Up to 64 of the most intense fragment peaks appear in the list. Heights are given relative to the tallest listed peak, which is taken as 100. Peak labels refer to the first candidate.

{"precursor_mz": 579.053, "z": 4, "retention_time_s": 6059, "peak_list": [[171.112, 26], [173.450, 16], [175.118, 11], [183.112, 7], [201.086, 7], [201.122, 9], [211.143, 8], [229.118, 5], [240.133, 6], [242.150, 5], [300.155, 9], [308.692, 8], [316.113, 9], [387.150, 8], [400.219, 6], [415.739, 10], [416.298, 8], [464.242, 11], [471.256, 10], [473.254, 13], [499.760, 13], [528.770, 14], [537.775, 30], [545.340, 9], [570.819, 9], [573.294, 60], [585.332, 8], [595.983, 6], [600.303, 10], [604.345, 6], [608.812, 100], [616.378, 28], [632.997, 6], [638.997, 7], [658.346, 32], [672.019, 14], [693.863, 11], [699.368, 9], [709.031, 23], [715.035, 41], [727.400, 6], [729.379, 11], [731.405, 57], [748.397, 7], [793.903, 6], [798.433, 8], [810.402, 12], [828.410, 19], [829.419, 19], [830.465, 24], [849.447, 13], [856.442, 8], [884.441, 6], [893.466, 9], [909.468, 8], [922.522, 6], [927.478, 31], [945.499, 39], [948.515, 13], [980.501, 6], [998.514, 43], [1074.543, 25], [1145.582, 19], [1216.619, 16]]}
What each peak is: 175.118 = y1 +R, 416.298 = y3 +LK, 545.340 = y4 +E, 616.378 = y5 +A, 308.692 = y5(2+), 731.405 = y6 +D, 830.465 = y7 +V, 415.739 = y7(2+), 945.499 = y8 +D, 473.254 = y8(2+), 1074.543 = y9 +E, 537.775 = y9(2+), 1145.582 = y10 +A, 573.294 = y10(2+), 1216.619 = y11 +A, 608.812 = y11(2+), 658.346 = y12(2+) +V, 693.863 = y13(2+) +A, 729.379 = y14(2+) +A, 793.903 = y15(2+) +E, 829.419 = y16(2+) +A, 893.466 = y17(2+) +K, 595.983 = y17(3+), 638.997 = y18(3+) +E, 672.019 = y19(3+) +V, 715.035 = y20(3+) +E, 171.112 = b2 +GI, 300.155 = b3 +E, 727.400 = b7, 856.442 = b8 +E, 927.478 = b9 +A, 464.242 = b9(2+), 998.514 = b10 +A, 499.760 = b10(2+), 528.770 = y9-18(2+), 600.303 = y11-17(2+), 909.468 = b9-18, 980.501 = b10-18, 201.086 = int(AE), 201.122 = int(EV-28), 229.118 = int(EV), 242.150 = int(AAV), 316.113 = int(AED), 387.150 = int(AAED), 400.219 = int(KAEA)
Proposed peptide: GIEVEKAEAAVAAEDVDAELKR (99%)
Molecular formula: C98H165N27O37
Calculated monoisotopic mass: 2312.1860 Da
Matched intensity: 82%
Neutral mass: 2312.183 Da

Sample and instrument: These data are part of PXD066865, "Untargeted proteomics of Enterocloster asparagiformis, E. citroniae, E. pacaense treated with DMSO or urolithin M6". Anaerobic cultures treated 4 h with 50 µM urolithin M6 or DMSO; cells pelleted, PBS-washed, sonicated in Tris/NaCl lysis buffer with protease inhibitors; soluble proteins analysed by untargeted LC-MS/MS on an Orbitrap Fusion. Experimental condition: material: cell lysate; treatment: vehicle (DMSO); time: 4 h. Digestion was done with trypsin. Spectra were acquired on Orbitrap Fusion.